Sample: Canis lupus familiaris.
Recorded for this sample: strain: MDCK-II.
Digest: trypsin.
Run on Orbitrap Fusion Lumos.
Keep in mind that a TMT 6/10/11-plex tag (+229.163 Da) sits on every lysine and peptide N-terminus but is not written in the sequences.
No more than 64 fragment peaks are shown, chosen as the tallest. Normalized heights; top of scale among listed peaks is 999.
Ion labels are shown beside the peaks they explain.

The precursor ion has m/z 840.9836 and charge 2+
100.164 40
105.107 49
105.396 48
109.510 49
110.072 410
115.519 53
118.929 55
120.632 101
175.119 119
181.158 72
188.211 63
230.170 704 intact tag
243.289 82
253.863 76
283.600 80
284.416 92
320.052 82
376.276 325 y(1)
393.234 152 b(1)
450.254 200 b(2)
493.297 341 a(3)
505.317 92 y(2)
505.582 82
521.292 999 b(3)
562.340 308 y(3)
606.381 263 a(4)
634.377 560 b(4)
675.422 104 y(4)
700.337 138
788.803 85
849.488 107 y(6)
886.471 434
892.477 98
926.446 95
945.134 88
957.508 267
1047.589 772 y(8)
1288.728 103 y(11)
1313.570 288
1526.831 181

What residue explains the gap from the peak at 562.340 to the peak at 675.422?
A gap of 113.082 fits leucine or isoleucine (L/I), residue mass 113.084.

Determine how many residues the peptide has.
Peptide length = 12 residues.

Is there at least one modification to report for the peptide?
None.

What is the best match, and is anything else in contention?
YGAIPTSSLGEK [confident, 99%]

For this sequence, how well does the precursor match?
A theoretical m/z of 840.9823 puts the error at +1.6 ppm.

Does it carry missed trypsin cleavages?
Count: 0.

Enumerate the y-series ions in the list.
y1, y2, y3, y4, y6, y8 and y11.